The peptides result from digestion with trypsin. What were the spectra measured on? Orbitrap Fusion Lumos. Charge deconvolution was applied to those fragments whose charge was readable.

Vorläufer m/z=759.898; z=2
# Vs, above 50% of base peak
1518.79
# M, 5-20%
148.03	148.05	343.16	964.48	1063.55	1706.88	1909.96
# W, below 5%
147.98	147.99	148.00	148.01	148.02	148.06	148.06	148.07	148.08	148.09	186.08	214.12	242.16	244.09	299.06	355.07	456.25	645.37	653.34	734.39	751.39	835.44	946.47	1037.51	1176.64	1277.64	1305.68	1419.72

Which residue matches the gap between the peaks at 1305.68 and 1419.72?
Taking the difference yields 114.04, in agreement with asparagine (N), residue mass 114.04.

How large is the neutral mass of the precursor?
1517.781 Da, obtained as 2 × (m/z − 1.00728).

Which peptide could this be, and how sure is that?
VNEIVETNR[Label:13C(6)15N(4)]PDSK[Label:13C(6)15N(2)]
Match confidence: confident, 99%
Runners-up: n/a

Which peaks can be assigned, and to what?
242.16 y2, 734.39 y6, 835.44 y7, 964.48 y8, 1063.55 y9, 1176.64 y10, 1305.68 y11, 653.34 y11++, 1419.72 y12, 214.12 b2, 343.16 b3, 456.25 b4, 1277.64 b11, 946.47 y8-H2O, 751.39 parent-NH3++, 1518.79 parent

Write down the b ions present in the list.
b2, b3, b4 and b11.

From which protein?
26S proteasome non-ATPase regulatory subunit 6 (PSMD6, Q15008), residues 350 to 362.

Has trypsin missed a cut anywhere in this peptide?
No site was missed.